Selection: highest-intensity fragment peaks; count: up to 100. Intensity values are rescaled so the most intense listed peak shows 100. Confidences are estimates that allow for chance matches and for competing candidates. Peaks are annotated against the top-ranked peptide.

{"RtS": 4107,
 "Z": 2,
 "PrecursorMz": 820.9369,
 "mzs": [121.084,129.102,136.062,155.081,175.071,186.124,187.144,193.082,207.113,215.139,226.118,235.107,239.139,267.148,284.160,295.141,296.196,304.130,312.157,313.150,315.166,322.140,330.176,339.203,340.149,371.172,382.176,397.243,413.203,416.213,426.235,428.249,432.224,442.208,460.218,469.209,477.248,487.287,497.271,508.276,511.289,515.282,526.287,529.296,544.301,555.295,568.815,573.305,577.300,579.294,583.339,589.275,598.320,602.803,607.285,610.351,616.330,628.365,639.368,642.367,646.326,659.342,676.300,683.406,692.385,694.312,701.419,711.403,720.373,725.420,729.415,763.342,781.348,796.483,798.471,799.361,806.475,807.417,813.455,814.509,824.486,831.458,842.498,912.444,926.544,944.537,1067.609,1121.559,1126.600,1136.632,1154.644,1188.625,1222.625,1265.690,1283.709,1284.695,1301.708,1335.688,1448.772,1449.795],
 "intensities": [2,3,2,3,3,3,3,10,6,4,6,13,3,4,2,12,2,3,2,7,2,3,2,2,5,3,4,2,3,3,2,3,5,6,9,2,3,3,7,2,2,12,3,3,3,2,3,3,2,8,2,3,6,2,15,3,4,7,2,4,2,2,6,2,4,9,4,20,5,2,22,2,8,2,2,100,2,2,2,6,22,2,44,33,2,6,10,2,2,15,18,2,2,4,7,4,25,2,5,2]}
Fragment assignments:
799.36  y8
842.50  b8
912.44  y9
1301.71  b13
729.42  b7
824.49  b8-H2O
711.40  b7-H2O
1154.64  b12
1136.63  b12-H2O
607.29  int. PGASFF
235.11  int. SF
515.28  b5
193.08  y2
1067.61  b11
460.22  int. PGASF
781.35  y8-H2O
1283.71  b13-H2O
313.15  int. PGAS
497.27  b5-H2O
207.11  int. SF-CO
226.12  int. PGA
598.32  b6-H2O
340.15  y3
1448.77  b14
616.33  b6
215.14  int. TI
382.18  int. SFF
701.42  a7
186.12  b2
416.21  b4
175.07  y2-H2O
487.29  a5
322.14  y3-H2O
568.82  b12-H2O^2
155.08  int. PG
187.14  int. TI-CO
469.21  y4-H2O
315.17  b3
339.20  int. LPGA
Sequences that fit:
1) GKETVTILPGASFFSS: 0.99
Mods: none | Calculated monoisotopic mass: 1639.8457 Da | Precursor mass error: +8.2 ppm | Share of listed intensity explained: 71% | Bonds covered: 11 of 15 | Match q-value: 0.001 | Organism: Homo sapiens | Observed mass: 1639.859 Da | Order taken from the database: G1-K2, P9-A11

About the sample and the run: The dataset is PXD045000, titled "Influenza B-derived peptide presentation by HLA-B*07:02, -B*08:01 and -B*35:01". Sampled organism(s): Homo sapiens. Conditions of this sample: strain: C1R.B*35:01; material: B-lymphoblastoid cells; genotype: transfected with HLA-B*35:01; treatment: uninfected; extract: HLA class I peptides immunopurified with W6/32 antibody; fraction: pool 5. Take into account that no protease digestion was applied to these peptides. Instrument: Q Exactive.